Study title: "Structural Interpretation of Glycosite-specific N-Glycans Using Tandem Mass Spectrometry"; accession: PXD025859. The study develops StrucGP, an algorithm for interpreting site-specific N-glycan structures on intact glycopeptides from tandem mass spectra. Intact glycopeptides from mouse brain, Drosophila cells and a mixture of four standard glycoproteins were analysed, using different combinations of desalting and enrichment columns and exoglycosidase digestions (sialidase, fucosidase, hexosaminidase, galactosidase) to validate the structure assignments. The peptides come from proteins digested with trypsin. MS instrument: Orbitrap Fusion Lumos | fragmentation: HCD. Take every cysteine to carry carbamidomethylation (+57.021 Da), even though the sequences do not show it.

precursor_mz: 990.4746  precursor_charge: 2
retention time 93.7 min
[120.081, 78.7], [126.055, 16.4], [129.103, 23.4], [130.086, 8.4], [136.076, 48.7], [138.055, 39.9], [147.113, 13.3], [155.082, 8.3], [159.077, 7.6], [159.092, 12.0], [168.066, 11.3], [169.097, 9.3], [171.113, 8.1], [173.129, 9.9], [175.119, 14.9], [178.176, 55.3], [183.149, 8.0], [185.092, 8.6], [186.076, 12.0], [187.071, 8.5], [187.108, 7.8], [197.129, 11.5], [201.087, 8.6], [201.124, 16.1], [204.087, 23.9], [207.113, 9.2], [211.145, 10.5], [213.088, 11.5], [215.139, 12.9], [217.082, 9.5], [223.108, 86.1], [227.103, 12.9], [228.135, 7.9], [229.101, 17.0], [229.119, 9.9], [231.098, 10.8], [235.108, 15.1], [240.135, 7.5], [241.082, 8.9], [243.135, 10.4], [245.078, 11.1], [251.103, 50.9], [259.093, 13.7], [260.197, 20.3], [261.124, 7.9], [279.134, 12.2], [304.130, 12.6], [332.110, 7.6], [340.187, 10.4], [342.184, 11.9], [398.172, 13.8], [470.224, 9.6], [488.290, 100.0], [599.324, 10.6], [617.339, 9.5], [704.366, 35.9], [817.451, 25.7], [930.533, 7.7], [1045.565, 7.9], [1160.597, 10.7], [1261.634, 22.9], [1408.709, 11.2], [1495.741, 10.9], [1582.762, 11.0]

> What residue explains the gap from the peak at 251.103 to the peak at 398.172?
The peaks are 147.069 apart, matching phenylalanine (F) with residue mass 147.068.

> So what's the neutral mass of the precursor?
Taking the proton mass 1.00728 off the m/z and then multiplying by 2 gives 1978.935 Da.

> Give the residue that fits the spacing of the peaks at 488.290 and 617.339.
With a residue mass of 129.043, glutamine (Q) with deamidation matches the gap of 129.049.

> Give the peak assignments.
y1 (147.113); y2 (260.197); y4 (488.290); y5 (617.339); y6 (704.366); y7 (817.451); y8 (930.533); y9 (1045.565); y10 (1160.597); y11 (1261.634); y12 (1408.709); y13 (1495.741); y14 (1582.762); b2 (251.103); b3 (398.172); y1-H2O (129.103); y1-NH3 (130.086); a2 (223.108); IS-CO internal (173.129); IS internal (201.124); FS-CO internal (207.113); TD internal (217.082); Q[+0.9840]P internal (227.103); PM internal (229.101); DI internal (229.119); FS internal (235.108); TDD internal (332.110); PML internal (342.184); F immonium (120.081); Y immonium (136.076)

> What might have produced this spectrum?
* SYFSSFTDDIISQ[+0.9840]PMLK 99%

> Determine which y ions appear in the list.
y1, y2, y4, y5, y6, y7, y8, y9, y10, y11, y12, y13 and y14.